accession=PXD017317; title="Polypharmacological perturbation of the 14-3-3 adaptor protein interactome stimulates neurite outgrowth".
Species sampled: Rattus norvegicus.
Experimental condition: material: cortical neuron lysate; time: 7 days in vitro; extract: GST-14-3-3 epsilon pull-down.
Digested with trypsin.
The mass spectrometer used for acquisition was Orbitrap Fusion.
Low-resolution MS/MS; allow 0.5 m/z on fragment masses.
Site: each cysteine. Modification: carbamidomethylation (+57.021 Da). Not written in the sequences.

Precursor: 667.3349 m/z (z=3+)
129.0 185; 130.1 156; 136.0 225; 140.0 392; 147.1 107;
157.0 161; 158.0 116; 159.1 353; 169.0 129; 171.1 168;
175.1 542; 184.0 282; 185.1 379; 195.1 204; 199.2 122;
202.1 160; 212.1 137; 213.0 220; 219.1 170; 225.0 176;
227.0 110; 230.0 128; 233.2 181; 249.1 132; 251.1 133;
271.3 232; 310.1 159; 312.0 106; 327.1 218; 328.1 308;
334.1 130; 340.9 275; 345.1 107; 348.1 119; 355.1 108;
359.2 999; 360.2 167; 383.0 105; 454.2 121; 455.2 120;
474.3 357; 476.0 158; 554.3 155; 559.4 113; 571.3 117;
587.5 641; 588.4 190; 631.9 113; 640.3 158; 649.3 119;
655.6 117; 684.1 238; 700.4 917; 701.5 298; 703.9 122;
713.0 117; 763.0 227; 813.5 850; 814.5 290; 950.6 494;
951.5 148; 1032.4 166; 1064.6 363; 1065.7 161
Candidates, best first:
#1 QTDMTGSSQNHLLLDALR (confident, 99%)
Modified residues: none
Chemical formula: C82H138N26O30S
Intensity explained: 54%
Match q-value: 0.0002
Protein: Kinesin-like protein KIF21B (Kif21b, F1M5N7)
Residues: 1060-1077
Neutral mass: 1998.983 Da
Fragment matches:
175.1 y1
202.1 a2
230.0 b2
328.1 b3-NH3
345.1 b3
359.2 y3
360.2 y3 M+1
474.3 y4
476.0 y8 2+ or b4
587.5 y5
588.4 y5 M+1
640.3 y11 2+
684.1 y12 2+
700.4 y6
701.5 y6 M+1
763.0 y14 2+
813.5 y7
814.5 y7 M+1
950.6 y8
951.5 y8 M+1
1032.4 b10-H2O
1064.6 y9
1065.7 y9 M+1